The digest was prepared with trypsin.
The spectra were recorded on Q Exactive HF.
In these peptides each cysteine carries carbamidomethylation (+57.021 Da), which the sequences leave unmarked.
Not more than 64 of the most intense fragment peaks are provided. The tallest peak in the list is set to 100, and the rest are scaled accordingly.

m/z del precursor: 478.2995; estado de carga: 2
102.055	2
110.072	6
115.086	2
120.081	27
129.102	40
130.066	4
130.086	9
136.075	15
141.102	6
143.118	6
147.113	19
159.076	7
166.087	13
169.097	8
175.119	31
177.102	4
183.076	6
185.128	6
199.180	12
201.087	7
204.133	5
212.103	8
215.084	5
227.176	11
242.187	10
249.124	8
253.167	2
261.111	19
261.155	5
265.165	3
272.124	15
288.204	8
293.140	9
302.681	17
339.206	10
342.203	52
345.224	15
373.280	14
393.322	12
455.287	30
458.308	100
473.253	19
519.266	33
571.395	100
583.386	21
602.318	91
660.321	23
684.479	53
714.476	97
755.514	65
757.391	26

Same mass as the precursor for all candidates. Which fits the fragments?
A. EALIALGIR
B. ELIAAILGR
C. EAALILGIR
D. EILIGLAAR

Best fit: C
Compare the matched b and y ions: 6 for A, 3 for B, 9 for C and 1 for D.

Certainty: secure
Interpreted peaks:
ion	m/z
y1	175.119
y2	288.204
y3	345.224
y4	458.308
y5	571.395
y6	684.479
y7	755.514
b2	201.087
b3	272.124
b2-H2O	183.076
a1	102.055